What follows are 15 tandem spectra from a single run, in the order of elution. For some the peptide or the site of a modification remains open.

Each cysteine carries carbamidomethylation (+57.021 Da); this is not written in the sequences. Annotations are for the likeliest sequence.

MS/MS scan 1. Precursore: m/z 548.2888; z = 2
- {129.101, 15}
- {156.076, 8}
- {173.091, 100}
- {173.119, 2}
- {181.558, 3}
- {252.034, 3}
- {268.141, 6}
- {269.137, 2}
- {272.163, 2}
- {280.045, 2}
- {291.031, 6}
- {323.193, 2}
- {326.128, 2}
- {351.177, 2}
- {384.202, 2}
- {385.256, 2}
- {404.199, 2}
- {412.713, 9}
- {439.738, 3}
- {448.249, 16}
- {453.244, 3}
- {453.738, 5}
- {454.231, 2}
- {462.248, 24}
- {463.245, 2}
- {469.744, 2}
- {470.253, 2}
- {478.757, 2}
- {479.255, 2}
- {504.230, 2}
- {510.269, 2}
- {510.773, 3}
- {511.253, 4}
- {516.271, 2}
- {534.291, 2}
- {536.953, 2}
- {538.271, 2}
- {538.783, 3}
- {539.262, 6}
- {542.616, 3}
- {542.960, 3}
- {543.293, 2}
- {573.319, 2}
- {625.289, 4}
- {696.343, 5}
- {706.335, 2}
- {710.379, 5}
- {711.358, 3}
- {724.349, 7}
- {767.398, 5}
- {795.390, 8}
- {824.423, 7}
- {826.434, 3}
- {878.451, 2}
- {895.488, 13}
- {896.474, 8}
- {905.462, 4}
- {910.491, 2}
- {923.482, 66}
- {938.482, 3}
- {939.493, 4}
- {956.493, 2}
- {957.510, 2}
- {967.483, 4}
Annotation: [(173.091, "y2"), (923.482, "b10"), (462.248, "b10 2+"), (895.488, "a10"), (412.713, "b9 2+"), (824.423, "b9"), (453.738, "b10-NH3 2+"), (710.379, "b7"), (767.398, "b8"), (967.483, "y11"), (510.773, "b11 2+"), (453.244, "b10-H2O 2+"), (385.256, "b4"), (404.199, "b9-NH3 2+"), (351.177, "internal-HGGV"), (272.163, "y3"), (573.319, "b6"), (326.128, "internal-GMH"), (384.202, "b8 2+")]
Likeliest peptide: KAGKGMHGGVPG
Confidence: 99%
Alternative assignments: none close
Formula: C46H78N16O13S

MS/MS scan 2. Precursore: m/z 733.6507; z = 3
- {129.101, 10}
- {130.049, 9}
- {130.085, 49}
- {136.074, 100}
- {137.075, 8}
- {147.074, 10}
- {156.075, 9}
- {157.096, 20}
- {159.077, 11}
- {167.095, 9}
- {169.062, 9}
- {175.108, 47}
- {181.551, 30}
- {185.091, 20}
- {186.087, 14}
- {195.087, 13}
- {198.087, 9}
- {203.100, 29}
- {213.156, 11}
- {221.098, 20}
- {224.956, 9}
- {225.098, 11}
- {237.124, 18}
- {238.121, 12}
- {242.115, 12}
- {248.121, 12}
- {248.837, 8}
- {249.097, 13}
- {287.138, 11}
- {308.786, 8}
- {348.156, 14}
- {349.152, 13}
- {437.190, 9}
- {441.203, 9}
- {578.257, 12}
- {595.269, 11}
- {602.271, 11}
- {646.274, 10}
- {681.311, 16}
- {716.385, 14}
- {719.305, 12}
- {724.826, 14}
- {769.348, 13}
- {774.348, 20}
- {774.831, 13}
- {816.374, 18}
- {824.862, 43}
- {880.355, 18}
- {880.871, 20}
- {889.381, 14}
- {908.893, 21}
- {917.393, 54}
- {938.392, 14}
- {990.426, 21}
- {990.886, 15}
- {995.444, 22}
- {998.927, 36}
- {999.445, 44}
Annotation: [(136.074, "imm(Y)"), (917.393, "y19 2+"), (175.108, "a2"), (824.862, "y17 2+"), (998.927, "y20 2+"), (203.100, "b2"), (995.444, "y10"), (908.893, "y19-NH3 2+"), (990.426, "y20-NH3 2+"), (185.091, "b2-H2O"), (774.348, "y16 2+"), (880.355, "y18-NH3 2+"), (681.311, "y14 2+"), (348.156, "b3-H2O"), (186.087, "internal-GQ"), (938.392, "y9"), (195.087, "internal-GH"), (349.152, "y7-NH3 2+"), (248.121, "y2"), (225.098, "internal-HS"), (595.269, "y12 2+"), (159.077, "internal-TG"), (147.074, "y1"), (130.049, "y1-NH3")]
Likeliest peptide: TTYGQTGEATGHGHSGHGQSTQ
Confidence: 90%
Alternative assignments: none close
Formula: C88H131N31O36

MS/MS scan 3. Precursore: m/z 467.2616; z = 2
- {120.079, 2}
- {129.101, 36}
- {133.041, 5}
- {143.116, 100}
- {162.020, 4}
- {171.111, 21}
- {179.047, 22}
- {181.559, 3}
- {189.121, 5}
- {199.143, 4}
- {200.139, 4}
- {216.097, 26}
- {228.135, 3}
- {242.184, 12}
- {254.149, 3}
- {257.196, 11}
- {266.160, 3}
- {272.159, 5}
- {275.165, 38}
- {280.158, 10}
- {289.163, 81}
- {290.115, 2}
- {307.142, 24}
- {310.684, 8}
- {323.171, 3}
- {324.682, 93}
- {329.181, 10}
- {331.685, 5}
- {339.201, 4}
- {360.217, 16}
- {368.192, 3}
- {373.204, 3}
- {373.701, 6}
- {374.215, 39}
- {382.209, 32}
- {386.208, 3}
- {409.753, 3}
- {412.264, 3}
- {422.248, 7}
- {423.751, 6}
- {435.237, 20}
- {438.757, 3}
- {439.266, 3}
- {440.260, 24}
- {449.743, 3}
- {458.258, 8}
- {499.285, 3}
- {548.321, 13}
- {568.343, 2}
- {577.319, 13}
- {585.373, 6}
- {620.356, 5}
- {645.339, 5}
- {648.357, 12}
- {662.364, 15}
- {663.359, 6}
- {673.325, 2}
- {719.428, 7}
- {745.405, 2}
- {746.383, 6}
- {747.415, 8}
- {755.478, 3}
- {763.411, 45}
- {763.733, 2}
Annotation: [(143.116, "a2"), (763.411, "y6"), (382.209, "y6 2+"), (216.097, "internal-TN"), (307.142, "y2"), (179.047, "y1"), (171.111, "b2"), (435.237, "y3"), (662.364, "y5"), (548.321, "y4"), (242.184, "internal-LK"), (257.196, "internal-KK"), (329.181, "internal-ITN"), (458.258, "precursor-H2O 2+"), (373.701, "y6-NH3 2+"), (746.383, "y6-NH3"), (133.041, "imm(C(cam))"), (645.339, "y5-NH3"), (331.685, "y5 2+"), (272.159, "b3"), (200.139, "internal-NL-CO"), (499.285, "b5"), (254.149, "b3-H2O"), (323.171, "y5-NH3 2+"), (755.478, "b7"), (386.208, "b4"), (438.757, "y7 2+"), (373.204, "y6-H2O 2+"), (228.135, "internal-NL"), (368.192, "b4-H2O"), (290.115, "y2-NH3"), (745.405, "y6-H2O")]
Likeliest peptide: GITNLKKC
Confidence: 99%
Alternative assignments: none close
Formula: C39H72N12O12S

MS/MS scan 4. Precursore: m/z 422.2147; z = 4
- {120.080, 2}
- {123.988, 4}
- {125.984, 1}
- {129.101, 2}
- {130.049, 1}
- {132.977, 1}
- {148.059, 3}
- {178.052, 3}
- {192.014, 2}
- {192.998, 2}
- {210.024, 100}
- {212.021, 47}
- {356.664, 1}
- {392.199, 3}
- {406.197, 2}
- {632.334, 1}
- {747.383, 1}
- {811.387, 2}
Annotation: [(148.059, "y1"), (406.197, "b9 2+"), (811.387, "b9"), (120.080, "b3-H2O 2+"), (130.049, "y1-H2O"), (356.664, "b8 2+")]
Likeliest peptide: AGKGM(ox)HGGVPGGKQFIE
Confidence: 60%
Alternative assignments: none close

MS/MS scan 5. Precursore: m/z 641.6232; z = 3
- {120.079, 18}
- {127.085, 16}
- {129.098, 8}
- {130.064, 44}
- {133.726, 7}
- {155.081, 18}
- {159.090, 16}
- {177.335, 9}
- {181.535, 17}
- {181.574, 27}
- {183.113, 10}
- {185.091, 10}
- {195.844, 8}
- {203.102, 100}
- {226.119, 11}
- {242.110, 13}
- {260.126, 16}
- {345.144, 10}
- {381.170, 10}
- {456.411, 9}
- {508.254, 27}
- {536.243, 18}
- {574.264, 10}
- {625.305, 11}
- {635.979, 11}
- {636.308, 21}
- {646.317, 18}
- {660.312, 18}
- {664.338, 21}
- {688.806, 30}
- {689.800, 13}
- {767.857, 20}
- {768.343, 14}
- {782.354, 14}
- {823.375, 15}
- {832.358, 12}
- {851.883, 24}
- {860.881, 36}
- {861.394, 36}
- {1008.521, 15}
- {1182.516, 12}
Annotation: [(203.102, "y2"), (860.881, "b16 2+"), (688.806, "b13 2+"), (851.883, "b16-H2O 2+"), (664.338, "b6"), (646.317, "b6-H2O"), (536.243, "b5"), (155.081, "internal-GP"), (260.126, "y3"), (127.085, "internal-GP-CO"), (159.090, "imm(W)"), (823.375, "b15-H2O 2+"), (242.110, "y3-H2O"), (832.358, "b15 2+"), (1182.516, "b11"), (183.113, "a2"), (381.170, "b4-H2O"), (185.091, "y2-H2O")]
Likeliest peptide: (pyro)-QVSTHKQSESSHGWTGPS
Confidence: 90%
Alternative assignments: none close
Formula: C81H119N25O30

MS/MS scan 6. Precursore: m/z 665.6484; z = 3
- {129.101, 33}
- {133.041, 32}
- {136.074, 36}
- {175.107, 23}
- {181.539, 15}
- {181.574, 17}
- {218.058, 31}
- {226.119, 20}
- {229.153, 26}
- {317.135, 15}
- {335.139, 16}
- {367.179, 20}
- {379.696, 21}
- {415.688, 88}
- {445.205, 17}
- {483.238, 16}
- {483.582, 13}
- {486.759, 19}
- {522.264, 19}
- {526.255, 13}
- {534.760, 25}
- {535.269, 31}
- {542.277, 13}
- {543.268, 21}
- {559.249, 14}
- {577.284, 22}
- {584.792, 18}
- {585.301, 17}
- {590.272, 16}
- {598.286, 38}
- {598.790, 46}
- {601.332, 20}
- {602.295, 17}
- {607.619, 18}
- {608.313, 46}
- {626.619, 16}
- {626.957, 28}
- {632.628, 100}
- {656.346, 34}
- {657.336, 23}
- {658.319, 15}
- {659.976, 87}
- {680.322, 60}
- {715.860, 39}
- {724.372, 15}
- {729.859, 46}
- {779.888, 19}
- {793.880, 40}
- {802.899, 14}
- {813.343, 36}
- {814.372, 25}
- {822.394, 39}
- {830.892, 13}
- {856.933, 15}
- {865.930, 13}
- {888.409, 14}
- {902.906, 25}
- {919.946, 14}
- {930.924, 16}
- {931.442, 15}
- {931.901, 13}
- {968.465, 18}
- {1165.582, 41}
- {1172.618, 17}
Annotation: [(415.688, "b6 2+"), (659.976, "precursor-NH3 3+"), (680.322, "b10-NH3 2+"), (729.859, "b11-NH3 2+"), (598.790, "b9-NH3 2+"), (1165.582, "y10"), (793.880, "b12-NH3 2+"), (822.394, "b13-NH3 2+"), (598.286, "b9-H2O 2+"), (136.074, "imm(Y)"), (813.343, "b6-NH3"), (218.058, "internal-GC"), (534.760, "b8-NH3 2+"), (175.107, "y2"), (543.268, "b8 2+"), (445.205, "b3"), (335.139, "y3"), (930.924, "b15-NH3 2+"), (317.135, "b2"), (559.249, "b4"), (830.892, "b13 2+")]
Likeliest peptide: RCQNRDVRQYVQGCGV
Confidence: 90%
Alternative assignments: none close
Formula: C79H131N31O26S2

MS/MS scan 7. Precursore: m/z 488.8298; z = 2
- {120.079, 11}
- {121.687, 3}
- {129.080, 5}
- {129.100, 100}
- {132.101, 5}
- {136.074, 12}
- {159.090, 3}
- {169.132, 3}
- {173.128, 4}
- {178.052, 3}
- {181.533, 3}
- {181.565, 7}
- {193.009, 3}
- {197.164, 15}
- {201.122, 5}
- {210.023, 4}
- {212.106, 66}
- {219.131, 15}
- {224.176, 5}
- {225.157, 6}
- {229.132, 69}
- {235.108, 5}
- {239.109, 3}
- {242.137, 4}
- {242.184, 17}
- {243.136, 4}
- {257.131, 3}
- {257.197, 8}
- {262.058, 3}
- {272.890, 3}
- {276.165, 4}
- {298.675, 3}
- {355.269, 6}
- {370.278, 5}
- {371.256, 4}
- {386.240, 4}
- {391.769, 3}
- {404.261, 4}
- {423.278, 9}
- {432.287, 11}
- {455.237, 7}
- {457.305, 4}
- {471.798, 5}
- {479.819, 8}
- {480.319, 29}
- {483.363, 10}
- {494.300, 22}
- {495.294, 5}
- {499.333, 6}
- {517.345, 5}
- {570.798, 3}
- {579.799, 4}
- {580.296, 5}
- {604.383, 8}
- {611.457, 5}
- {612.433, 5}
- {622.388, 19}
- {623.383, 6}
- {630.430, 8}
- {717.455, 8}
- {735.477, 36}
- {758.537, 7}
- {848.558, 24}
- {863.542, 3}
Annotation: [(735.477, "y6"), (480.319, "precursor-NH3 2+"), (848.558, "y7"), (494.300, "y4"), (622.388, "y5"), (242.184, "b2"), (219.131, "y2"), (120.079, "imm(F)"), (483.363, "b4"), (423.278, "b7 2+"), (604.383, "y5-H2O"), (717.455, "y6-H2O"), (479.819, "precursor-H2O 2+"), (758.537, "b6"), (355.269, "b3"), (225.157, "b2-NH3"), (224.176, "b2-H2O"), (370.278, "internal-LKK"), (132.101, "y1"), (201.122, "y2-H2O"), (517.345, "internal-LKKF"), (611.457, "b5"), (371.256, "b6-NH3 2+"), (404.261, "internal-KKF")]
Likeliest peptide: KLLKKFSL
Confidence: 99%
Alternative assignments: none close
Formula: C48H85N11O10

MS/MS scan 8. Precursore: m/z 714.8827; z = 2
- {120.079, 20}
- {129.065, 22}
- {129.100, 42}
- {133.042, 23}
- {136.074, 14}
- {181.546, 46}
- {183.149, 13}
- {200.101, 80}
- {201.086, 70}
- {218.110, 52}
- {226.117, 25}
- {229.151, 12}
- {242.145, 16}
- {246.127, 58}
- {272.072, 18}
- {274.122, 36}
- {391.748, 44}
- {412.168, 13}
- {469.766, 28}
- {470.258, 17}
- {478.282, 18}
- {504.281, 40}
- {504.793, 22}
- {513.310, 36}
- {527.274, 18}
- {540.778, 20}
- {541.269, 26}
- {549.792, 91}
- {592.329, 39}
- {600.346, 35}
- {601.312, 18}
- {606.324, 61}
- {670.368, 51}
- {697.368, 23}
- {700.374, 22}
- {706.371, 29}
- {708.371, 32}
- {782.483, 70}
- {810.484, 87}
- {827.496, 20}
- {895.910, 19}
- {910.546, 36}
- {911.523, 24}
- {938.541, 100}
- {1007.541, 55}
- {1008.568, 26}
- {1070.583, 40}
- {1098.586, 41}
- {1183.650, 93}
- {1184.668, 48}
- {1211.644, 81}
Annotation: [(938.541, "b8"), (549.792, "b9 2+"), (810.484, "b7"), (1211.644, "b10"), (200.101, "y2-H2O"), (201.086, "y2-NH3"), (782.483, "a7"), (606.324, "b10 2+"), (246.127, "internal-CI-CO"), (218.110, "y2"), (670.368, "b11 2+"), (1098.586, "b9"), (1070.583, "a9"), (910.546, "a8"), (513.310, "b4"), (274.122, "internal-CI"), (600.346, "b5"), (706.371, "precursor-NH3 2+"), (469.766, "b8 2+"), (541.269, "b9-NH3 2+"), (133.042, "imm(C(cam))"), (540.778, "b9-H2O 2+")]
Likeliest peptide: IKRDSPIQCIQA
Confidence: 99%
Alternative assignments: none close
Formula: C60H105N19O19S

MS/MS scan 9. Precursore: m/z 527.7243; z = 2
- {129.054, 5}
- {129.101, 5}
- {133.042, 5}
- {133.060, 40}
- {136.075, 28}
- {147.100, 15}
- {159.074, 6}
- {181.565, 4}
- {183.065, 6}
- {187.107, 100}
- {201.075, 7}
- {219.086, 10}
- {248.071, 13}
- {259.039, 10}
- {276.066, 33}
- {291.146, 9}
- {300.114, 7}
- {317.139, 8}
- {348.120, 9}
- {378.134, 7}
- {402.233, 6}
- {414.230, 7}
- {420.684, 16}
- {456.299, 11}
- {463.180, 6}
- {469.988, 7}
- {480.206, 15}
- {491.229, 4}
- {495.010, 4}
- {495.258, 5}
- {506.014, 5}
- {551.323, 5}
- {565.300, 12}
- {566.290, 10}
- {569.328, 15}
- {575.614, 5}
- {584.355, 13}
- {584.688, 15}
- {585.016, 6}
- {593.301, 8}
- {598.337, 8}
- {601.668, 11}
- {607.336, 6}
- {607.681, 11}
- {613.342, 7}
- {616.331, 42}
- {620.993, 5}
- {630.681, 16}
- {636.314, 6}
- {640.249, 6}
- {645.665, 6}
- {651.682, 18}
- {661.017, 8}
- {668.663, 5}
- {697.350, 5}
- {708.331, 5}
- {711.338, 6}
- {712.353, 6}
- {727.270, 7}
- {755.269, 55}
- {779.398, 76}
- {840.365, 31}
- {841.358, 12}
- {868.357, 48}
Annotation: [(187.107, "y2"), (779.398, "y6"), (755.269, "b5"), (868.357, "b6"), (616.331, "y5"), (276.066, "b2"), (136.075, "imm(Y)"), (480.206, "internal-YCR"), (248.071, "a2"), (456.299, "y4"), (378.134, "b5 2+"), (727.270, "a5")]
Likeliest peptide: DCYCRIPA
Confidence: 99%
Alternative assignments: none close
Formula: C43H67N13O14S2

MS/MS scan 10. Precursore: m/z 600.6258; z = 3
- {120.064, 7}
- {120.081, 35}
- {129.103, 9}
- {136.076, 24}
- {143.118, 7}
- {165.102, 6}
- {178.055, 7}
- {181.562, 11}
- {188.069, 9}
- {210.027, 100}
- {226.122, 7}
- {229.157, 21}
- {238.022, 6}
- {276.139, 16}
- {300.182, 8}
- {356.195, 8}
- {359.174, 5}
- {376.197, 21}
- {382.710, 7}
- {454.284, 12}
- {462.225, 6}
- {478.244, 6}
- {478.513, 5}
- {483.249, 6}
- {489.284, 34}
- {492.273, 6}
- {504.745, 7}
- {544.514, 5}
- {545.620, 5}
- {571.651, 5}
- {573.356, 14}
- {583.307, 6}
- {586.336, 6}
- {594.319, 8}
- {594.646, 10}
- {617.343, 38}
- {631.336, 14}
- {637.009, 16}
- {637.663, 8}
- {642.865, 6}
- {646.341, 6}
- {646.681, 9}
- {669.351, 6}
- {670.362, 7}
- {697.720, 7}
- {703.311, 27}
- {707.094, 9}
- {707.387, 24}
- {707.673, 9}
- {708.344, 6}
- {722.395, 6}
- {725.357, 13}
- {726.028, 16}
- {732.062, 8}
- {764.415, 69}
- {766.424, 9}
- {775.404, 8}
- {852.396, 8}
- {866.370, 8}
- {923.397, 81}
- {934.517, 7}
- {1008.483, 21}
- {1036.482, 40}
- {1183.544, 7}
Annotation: [(923.397, "b9"), (764.415, "y6"), (1036.482, "b10"), (617.343, "y5"), (120.081, "imm(F)"), (489.284, "y4"), (703.311, "b7"), (136.076, "imm(Y)"), (376.197, "y3"), (1008.483, "a10"), (276.139, "internal-FQ"), (356.195, "internal-QIN"), (866.370, "b8"), (934.517, "y8"), (382.710, "y6 2+"), (1183.544, "b11"), (359.174, "y3-NH3")]
Likeliest peptide: AGDRSTDYGIFQINSR
Confidence: 90%
Alternative assignments: none close
Formula: C76H118N24O27

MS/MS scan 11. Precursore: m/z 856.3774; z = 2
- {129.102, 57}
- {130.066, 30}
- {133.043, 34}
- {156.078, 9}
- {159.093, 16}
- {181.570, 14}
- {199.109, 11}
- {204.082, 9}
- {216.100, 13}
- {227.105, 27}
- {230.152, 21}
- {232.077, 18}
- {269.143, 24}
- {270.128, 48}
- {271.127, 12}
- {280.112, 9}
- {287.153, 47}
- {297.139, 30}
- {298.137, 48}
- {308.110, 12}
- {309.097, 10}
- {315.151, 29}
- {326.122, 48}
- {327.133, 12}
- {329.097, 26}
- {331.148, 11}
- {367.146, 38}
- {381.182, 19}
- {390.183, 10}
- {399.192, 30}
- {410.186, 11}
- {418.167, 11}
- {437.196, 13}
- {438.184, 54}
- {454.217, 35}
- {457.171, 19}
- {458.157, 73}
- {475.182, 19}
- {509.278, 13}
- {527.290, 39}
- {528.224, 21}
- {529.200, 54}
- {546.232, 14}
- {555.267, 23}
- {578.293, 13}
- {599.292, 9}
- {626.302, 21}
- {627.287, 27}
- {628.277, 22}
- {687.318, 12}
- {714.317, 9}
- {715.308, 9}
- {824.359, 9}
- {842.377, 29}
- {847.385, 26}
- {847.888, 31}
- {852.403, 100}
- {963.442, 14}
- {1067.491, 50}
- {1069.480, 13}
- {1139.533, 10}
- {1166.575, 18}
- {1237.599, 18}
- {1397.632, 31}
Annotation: [(852.403, "y7"), (458.157, "b3-NH3"), (529.200, "b4-NH3"), (1067.491, "y9"), (326.122, "y2"), (287.153, "a2"), (527.290, "internal-PEATK"), (454.217, "y3"), (133.043, "imm(C(cam))"), (847.888, "precursor-NH3 2+"), (1397.632, "y12"), (399.192, "internal-PEAT"), (297.139, "b2-H2O"), (842.377, "b7-H2O"), (315.151, "b2"), (627.287, "b5-H2O"), (847.385, "precursor-H2O 2+"), (555.267, "y4"), (626.302, "y5"), (457.171, "b3-H2O"), (475.182, "b3"), (1237.599, "y11"), (1166.575, "y10"), (159.093, "imm(W)"), (963.442, "y8-NH3"), (437.196, "y3-NH3"), (308.110, "y2-H2O"), (687.318, "internal-PEATKC"), (331.148, "internal-CAV"), (390.183, "internal-TKC"), (714.317, "b6-H2O")]
Likeliest peptide: QWCAVSQPEATKCF
Confidence: 99%
Alternative assignments: none close
Formula: C74H110N20O23S2

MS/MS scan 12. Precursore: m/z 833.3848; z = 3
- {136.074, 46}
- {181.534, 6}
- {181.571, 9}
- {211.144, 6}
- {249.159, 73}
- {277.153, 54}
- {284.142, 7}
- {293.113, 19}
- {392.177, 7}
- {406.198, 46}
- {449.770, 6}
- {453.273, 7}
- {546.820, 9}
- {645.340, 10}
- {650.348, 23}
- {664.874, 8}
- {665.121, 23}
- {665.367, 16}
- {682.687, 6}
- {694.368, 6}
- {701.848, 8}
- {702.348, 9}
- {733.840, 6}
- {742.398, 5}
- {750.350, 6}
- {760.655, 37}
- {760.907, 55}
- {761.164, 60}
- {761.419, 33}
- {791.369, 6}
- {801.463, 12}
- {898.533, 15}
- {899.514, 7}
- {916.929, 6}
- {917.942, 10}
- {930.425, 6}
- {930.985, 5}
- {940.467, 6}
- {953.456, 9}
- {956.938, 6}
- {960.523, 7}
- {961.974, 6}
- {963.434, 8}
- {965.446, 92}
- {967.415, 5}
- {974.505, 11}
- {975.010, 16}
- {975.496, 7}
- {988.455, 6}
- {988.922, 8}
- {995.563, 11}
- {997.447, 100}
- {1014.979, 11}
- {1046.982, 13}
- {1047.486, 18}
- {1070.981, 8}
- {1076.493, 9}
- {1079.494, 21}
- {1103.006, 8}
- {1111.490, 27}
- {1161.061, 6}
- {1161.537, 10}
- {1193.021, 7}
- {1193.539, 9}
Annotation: [(997.447, "y16 2+"), (965.446, "y16-CH4SO 2+"), (249.159, "a2"), (277.153, "b2"), (136.074, "imm(Y)"), (406.198, "b3"), (1111.490, "y18 2+"), (1079.494, "y18-CH4SO 2+"), (1047.486, "y17 2+ isotope"), (1046.982, "y17 2+"), (1014.979, "y17-CH4SO 2+"), (702.348, "y12-CH4SO 2+ isotope"), (1076.493, "b17 2+"), (701.848, "y12-CH4SO 2+"), (988.922, "y16-NH3 2+"), (1103.006, "y18-NH3 2+"), (963.434, "y8"), (1193.021, "y19 2+"), (791.369, "y13 2+"), (733.840, "y12 2+"), (988.455, "y16-H2O 2+")]
Likeliest peptide: IYEVPWEDRM(ox)SLVNSRCQEA
Confidence: 90%
Alternative assignments: none close
Formula: C106H164N30O36S2

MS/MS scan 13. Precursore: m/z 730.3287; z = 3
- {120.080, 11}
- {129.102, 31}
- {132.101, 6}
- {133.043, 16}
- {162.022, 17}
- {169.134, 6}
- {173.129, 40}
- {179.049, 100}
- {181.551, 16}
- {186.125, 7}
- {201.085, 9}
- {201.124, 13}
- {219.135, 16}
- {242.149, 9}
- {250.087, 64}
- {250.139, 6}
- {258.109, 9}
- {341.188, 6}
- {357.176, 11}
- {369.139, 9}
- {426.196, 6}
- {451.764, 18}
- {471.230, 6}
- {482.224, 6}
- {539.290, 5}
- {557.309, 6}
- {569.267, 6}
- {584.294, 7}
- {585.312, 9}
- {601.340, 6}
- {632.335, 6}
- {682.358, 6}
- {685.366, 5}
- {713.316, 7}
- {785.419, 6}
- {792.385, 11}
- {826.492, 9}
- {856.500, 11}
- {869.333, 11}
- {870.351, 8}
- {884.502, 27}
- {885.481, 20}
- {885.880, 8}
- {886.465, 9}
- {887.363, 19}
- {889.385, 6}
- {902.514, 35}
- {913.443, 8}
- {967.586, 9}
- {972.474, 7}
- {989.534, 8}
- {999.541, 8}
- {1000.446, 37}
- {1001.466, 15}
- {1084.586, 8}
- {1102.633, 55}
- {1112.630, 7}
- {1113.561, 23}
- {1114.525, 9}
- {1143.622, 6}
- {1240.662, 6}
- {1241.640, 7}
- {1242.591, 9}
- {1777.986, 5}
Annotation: [(179.049, "y1"), (250.087, "y2"), (1000.446, "b9"), (887.363, "b8"), (792.385, "b14 2+"), (369.139, "b3"), (258.109, "internal-ADA"), (482.224, "b4"), (569.267, "b5")]
Likeliest peptide: ACHLSCSALLQDNIADAVAC
Confidence: 90%
Alternative assignments: none close
Formula: C88H145N27O32S3

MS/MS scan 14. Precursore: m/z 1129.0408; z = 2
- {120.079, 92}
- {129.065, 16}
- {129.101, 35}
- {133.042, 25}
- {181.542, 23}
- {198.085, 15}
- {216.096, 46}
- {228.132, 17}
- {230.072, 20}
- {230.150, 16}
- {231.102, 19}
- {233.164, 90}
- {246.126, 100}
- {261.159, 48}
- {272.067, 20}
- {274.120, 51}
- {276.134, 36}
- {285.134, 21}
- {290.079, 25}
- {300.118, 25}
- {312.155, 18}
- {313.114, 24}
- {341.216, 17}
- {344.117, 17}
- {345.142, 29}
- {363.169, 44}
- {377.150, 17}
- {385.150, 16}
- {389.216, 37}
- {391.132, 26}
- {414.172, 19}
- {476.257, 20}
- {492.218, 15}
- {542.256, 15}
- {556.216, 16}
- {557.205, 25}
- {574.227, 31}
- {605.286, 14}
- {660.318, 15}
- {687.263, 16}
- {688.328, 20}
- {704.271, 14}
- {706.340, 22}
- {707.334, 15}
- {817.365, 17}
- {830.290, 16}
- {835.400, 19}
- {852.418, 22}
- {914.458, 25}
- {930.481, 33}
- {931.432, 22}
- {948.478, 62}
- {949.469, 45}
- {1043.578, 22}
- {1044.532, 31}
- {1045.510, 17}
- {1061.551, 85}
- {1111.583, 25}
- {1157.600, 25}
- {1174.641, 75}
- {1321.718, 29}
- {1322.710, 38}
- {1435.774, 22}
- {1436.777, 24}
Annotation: [(246.126, "internal-CL-CO"), (120.079, "imm(F)"), (233.164, "a2"), (1061.551, "b9"), (1174.641, "b10"), (948.478, "b8"), (274.120, "internal-CL"), (261.159, "b2"), (216.096, "internal-QS"), (363.169, "y3"), (1322.710, "b11 isotope"), (389.216, "b3"), (276.134, "internal-FQ"), (930.481, "b8-H2O"), (1044.532, "b9-NH3"), (345.142, "internal-QSE"), (1321.718, "b11"), (1157.600, "b10-NH3"), (290.079, "internal-EC"), (133.042, "imm(C(cam))"), (1436.777, "b12 isotope"), (706.340, "b6"), (1435.774, "b12"), (688.328, "b6-H2O"), (272.067, "internal-EC-H2O"), (476.257, "b4"), (344.117, "internal-NDN"), (228.132, "internal-NL"), (341.216, "internal-NLL"), (230.150, "internal-TK"), (198.085, "internal-QS-H2O"), (492.218, "y4"), (605.286, "b5")]
Likeliest peptide: LFQSETKNLLFNDNTECLA
Confidence: 99%
Alternative assignments: none close
Formula: C98H153N25O34S

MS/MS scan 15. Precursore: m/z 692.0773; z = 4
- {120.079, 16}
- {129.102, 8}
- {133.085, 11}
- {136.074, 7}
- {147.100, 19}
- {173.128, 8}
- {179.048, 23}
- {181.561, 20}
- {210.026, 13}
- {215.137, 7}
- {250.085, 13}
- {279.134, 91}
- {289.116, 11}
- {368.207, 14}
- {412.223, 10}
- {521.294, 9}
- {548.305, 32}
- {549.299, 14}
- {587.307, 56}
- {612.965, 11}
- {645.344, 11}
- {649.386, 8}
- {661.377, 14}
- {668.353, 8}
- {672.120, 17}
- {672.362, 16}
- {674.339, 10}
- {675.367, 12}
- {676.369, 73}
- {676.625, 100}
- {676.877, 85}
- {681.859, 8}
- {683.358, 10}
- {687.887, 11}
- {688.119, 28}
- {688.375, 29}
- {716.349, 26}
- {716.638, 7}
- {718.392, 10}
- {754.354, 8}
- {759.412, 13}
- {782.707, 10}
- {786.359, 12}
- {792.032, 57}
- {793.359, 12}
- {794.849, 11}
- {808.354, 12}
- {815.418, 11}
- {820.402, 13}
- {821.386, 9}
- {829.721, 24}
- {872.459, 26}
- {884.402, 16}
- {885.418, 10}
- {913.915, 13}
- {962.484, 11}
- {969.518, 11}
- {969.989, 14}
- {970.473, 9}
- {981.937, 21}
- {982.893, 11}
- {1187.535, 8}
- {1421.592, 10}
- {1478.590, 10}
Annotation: [(279.134, "y2"), (792.032, "b21 3+"), (548.305, "b4"), (688.375, "y6-H2O"), (829.721, "b22 3+"), (981.937, "b17 2+"), (120.079, "imm(F)"), (661.377, "b5"), (808.354, "b14 2+"), (962.484, "b8"), (1421.592, "b12"), (1478.590, "b13"), (718.392, "b6"), (821.386, "y22 3+"), (1187.535, "b21 2+"), (136.074, "imm(Y)")]
Likeliest peptide: RFPFIGEDDNDDGHPLHPSLNIPY
Confidence: 90%
Alternative assignments: none close
Formula: C125H177N33O39

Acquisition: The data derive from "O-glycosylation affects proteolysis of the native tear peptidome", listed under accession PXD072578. Sample organism: Homo sapiens. Endogenous (native) tear fluid peptides were profiled to characterise circulating O-glycopeptides and how O-glycan proximity affects proteolytic cleavage. Tear fluid from two individual donors and one pooled sample was analysed label-free without enzymatic digestion. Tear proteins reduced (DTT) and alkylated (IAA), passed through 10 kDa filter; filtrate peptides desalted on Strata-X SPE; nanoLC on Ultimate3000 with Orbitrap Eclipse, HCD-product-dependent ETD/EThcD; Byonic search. Sample conditions: material: tear fluid; extract: endogenous peptides (10 kDa filtrate). The samples were not digested with a protease. Acquired on Orbitrap Eclipse with HCD.